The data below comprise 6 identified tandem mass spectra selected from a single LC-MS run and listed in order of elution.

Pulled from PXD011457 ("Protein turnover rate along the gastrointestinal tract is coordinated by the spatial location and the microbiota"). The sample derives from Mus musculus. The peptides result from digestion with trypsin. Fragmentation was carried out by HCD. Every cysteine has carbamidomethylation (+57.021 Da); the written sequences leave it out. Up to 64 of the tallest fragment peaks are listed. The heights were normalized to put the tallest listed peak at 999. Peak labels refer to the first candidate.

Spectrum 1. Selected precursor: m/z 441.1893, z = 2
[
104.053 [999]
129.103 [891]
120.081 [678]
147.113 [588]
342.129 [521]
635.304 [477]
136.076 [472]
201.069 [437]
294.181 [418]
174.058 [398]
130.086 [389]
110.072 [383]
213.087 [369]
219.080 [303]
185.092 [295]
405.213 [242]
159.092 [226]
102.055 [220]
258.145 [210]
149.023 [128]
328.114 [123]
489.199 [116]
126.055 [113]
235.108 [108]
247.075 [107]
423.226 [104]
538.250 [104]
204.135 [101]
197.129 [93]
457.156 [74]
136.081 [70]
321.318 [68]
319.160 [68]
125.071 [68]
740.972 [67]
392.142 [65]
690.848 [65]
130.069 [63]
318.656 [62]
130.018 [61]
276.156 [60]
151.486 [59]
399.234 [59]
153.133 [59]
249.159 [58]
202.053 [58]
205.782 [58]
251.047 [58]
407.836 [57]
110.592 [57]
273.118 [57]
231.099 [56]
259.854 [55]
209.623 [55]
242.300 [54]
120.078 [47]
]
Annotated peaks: 147.113 -> y1+, 294.181 -> y2+, 423.226 -> y3+, 538.250 -> y4+, 635.304 -> y5+, 247.075 -> b2+, 129.103 -> y1-H2O+, 130.086 -> y1-NH3+, 405.213 -> y3-H2O+, 219.080 -> a2+, 328.114 -> int(DPD), 342.129 -> int(PDE), 457.156 -> int(DPDE), 489.199 -> int(PDEF), 102.055 -> E immonium, 104.053 -> M immonium, 120.081 -> F immonium
Rank 1: MDPDEFK
ID confidence: 99%
Matched intensity: 56%

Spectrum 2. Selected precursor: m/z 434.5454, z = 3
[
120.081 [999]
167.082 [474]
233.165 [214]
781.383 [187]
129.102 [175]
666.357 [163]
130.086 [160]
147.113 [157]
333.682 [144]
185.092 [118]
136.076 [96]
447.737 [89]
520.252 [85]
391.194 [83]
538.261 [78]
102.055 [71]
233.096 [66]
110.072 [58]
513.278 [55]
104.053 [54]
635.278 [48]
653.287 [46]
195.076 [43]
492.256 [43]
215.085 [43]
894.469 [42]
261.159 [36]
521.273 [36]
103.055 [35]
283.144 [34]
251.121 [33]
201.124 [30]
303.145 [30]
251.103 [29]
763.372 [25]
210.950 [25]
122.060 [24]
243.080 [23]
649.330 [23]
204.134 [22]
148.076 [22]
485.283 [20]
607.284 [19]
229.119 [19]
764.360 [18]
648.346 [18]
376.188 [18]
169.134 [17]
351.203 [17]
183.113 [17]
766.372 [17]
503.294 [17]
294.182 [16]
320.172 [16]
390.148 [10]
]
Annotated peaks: 147.113 -> y1+, 503.294 -> y4+, 666.357 -> y5+, 333.682 -> y5++, 781.383 -> y6+, 391.194 -> y6++, 894.469 -> y7+, 447.737 -> y7++, 521.273 -> y8++, 129.102 -> y1-H2O+, 130.086 -> y1-NH3+, 485.283 -> y4-H2O+, 648.346 -> y5-H2O+, 649.330 -> y5-NH3+, 763.372 -> y6-H2O+, 764.360 -> y6-NH3+, 243.080 -> b2-H2O+, 390.148 -> b3-H2O+, 102.055 -> a1+, 233.096 -> a2+, 201.124 -> int(LD-CO), 229.119 -> int(LD), 233.165 -> int(FL-CO), 261.159 -> int(FL), 320.172 -> int(YR), 376.188 -> int(FLD), 520.252 -> int(YRAE), 104.053 -> M immonium, 120.081 -> F immonium, 136.076 -> Y immonium
Rank 1: EMFLDYRAEK
ID confidence: 99%
Matched intensity: 69%

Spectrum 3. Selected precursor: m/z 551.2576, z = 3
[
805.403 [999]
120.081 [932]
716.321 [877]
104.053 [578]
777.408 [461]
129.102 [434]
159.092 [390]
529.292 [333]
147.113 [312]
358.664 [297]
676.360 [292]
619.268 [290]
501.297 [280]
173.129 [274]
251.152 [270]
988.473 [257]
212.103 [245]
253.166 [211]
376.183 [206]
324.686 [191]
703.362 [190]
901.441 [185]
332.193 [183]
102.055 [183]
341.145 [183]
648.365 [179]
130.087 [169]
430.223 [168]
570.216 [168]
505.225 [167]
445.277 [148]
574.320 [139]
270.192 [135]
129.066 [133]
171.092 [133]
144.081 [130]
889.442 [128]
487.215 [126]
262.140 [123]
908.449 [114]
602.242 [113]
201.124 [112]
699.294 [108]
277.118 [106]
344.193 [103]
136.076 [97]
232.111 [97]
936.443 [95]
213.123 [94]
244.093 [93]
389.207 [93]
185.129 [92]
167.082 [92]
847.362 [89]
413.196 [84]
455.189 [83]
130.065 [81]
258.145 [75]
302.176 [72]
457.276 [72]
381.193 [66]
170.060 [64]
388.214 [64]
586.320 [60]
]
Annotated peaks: 147.113 -> y1+, 262.140 -> y2+, 376.183 -> y3+, 505.225 -> y4+, 619.268 -> y5+, 716.321 -> y6+, 358.664 -> y6++, 847.362 -> y7+, 270.192 -> b2+, 430.223 -> b3+, 529.292 -> b4+, 676.360 -> b5+, 805.403 -> b6+, 936.443 -> b7+, 129.102 -> y1-H2O+, 130.087 -> y1-NH3+, 487.215 -> y4-H2O+, 602.242 -> y5-NH3+, 699.294 -> y6-NH3+, 253.166 -> b2-NH3+, 413.196 -> b3-NH3+, 501.297 -> a4+, 648.365 -> a5+, 777.408 -> a6+, 908.449 -> a7+, 212.103 -> int(PN), 244.093 -> int(NE), 277.118 -> int(FE), 341.145 -> int(PNE), 455.189 -> int(PNEN), 570.216 -> int(PNEND), 102.055 -> E immonium, 104.053 -> M immonium, 120.081 -> F immonium
Rank 1: LRCVFEMPNENDK
ID confidence: 99%
Matched intensity: 69%

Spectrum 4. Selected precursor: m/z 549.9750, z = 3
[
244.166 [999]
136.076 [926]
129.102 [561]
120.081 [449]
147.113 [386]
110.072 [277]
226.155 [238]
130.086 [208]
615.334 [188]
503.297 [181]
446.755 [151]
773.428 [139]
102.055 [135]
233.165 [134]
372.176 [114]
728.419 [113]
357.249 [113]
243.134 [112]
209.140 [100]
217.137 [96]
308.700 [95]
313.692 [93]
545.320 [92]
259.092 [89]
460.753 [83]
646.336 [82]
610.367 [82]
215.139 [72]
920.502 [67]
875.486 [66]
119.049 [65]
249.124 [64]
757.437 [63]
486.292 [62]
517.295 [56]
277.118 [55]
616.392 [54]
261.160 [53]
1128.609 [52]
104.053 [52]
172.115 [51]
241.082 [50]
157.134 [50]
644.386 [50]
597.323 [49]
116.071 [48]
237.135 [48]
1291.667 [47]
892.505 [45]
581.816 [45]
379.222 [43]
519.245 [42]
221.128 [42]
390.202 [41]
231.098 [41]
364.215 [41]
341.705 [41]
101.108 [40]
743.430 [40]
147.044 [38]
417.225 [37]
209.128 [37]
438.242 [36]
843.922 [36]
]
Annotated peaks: 147.113 -> y1+, 244.166 -> y2+, 357.249 -> y3+, 486.292 -> y4+, 615.334 -> y5+, 728.419 -> y6+, 875.486 -> y7+, 417.225 -> b3+, 545.320 -> b4+, 644.386 -> b5+, 773.428 -> b6+, 920.502 -> b7+, 460.753 -> b7++, 517.295 -> b8++, 581.816 -> b9++, 1291.667 -> b10+, 646.336 -> b10++, 129.102 -> y1-H2O+, 130.086 -> y1-NH3+, 226.155 -> y2-H2O+, 597.323 -> y5-H2O+, 313.692 -> b5-H2O++, 616.392 -> a5+, 892.505 -> a7+, 215.139 -> int(IE-CO), 231.098 -> int(EE-CO), 233.165 -> int(FI-CO), 241.082 -> int(EE-H2O), 243.134 -> int(IE), 249.124 -> int(EF-CO), 259.092 -> int(EE), 261.160 -> int(FI), 277.118 -> int(EF), 372.176 -> int(IEE), 390.202 -> int(EFI), 519.245 -> int(EFIE), 610.367 -> int(PRKVE), 757.437 -> int(PRKVEF), 101.108 -> K immonium, 102.055 -> E immonium, 120.081 -> F immonium, 136.076 -> Y immonium
Rank 1: YPRKVEFIEELPK
ID confidence: 99%
Matched intensity: 80%

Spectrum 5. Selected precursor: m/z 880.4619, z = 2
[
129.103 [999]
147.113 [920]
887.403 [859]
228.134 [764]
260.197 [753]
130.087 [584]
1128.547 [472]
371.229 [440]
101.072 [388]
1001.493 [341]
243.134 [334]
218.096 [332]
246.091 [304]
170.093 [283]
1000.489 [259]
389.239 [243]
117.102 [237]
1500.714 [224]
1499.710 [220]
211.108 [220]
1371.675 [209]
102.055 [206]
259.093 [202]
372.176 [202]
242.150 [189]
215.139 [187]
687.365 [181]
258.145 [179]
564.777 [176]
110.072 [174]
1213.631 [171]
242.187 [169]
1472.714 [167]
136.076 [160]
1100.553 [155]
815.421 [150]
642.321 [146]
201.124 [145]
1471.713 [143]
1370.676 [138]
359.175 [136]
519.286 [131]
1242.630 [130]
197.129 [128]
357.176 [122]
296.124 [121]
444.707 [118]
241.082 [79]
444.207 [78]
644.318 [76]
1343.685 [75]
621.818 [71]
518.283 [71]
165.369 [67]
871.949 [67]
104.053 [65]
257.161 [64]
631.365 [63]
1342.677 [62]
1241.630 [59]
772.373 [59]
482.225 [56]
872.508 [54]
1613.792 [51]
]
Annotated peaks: 147.113 -> y1+, 260.197 -> y2+, 389.239 -> y3+, 518.283 -> y4+, 631.365 -> y5+, 872.508 -> y7+, 246.091 -> b2+, 359.175 -> b3+, 644.318 -> b5+, 772.373 -> b6+, 887.403 -> b7+, 444.207 -> b7++, 1000.489 -> b8+, 1128.547 -> b9+, 564.777 -> b9++, 1241.630 -> b10+, 1370.676 -> b11+, 1499.710 -> b12+, 129.103 -> y1-H2O+, 130.087 -> y1-NH3+, 242.187 -> y2-H2O+, 371.229 -> y3-H2O+, 218.096 -> a2+, 1100.553 -> a9+, 1213.631 -> a10+, 1342.677 -> a11+, 1471.713 -> a12+, 215.139 -> int(LE-CO), 241.082 -> int(EE-H2O), 242.150 -> int(LQ), 243.134 -> int(LE), 259.093 -> int(EE), 357.176 -> int(QDL), 372.176 -> int(LEE), 101.072 -> Q immonium, 102.055 -> E immonium, 104.053 -> M immonium, 444.707 -> b7++ 13C, 519.286 -> y4+ 13C, 1001.493 -> b8+ 13C, 1242.630 -> b10+ 13C, 1343.685 -> a11+ 13C, 1371.675 -> b11+ 13C, 1472.714 -> a12+ 13C, 1500.714 -> b12+ 13C
Rank 1: NMIREQDLQLEELK with an M+1 precursor
ID confidence: 90%
Matched intensity: 78%

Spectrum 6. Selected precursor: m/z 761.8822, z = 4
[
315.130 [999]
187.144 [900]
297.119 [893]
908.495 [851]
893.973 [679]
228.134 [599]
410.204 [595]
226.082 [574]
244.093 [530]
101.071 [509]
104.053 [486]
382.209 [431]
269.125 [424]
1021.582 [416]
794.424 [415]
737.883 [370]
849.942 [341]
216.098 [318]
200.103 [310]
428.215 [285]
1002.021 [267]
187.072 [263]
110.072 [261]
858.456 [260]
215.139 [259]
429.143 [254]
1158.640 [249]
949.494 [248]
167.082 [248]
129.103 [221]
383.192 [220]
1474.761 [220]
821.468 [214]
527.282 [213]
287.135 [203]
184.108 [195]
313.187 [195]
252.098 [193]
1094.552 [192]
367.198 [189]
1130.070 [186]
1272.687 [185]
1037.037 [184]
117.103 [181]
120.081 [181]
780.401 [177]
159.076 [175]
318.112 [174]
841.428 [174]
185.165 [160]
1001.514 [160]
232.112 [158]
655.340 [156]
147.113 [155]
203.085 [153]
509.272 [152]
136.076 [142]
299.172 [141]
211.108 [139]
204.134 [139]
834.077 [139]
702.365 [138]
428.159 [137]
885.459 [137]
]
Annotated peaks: 147.113 -> y1+, 204.134 -> y2+, 367.198 -> y3+, 821.468 -> y7+, 908.495 -> y8+, 1021.582 -> y9+, 1158.640 -> y10+, 1272.687 -> y11+, 702.365 -> y12++, 1474.761 -> y13+, 737.883 -> y13++, 794.424 -> y14++, 858.456 -> y15++, 893.973 -> y16++, 1001.514 -> y18++, 1037.037 -> y19++, 1094.552 -> y20++, 1130.070 -> y21++, 244.093 -> b2+, 315.130 -> b3+, 428.215 -> b4+, 527.282 -> b5+, 655.340 -> b6+, 129.103 -> y1-H2O+, 849.942 -> y15-NH3++, 885.459 -> y16-NH3++, 949.494 -> y17-NH3++, 226.082 -> b2-H2O+, 297.119 -> b3-H2O+, 410.204 -> b4-H2O+, 509.272 -> b5-H2O+, 216.098 -> a2+, 287.135 -> a3+, 159.076 -> int(AS), 187.072 -> int(AD), 200.103 -> int(QA), 203.085 -> int(MA), 228.134 -> int(VQ), 299.172 -> int(NAL), 313.187 -> int(AQL), 318.112 -> int(MAD), 101.071 -> Q immonium, 104.053 -> M immonium, 110.072 -> H immonium, 136.076 -> Y immonium, 1002.021 -> y18++ 13C
Rank 1: ENALVQMADASQAQLAMNHLSGQRLYGK
ID confidence: 99%
Matched intensity: 76%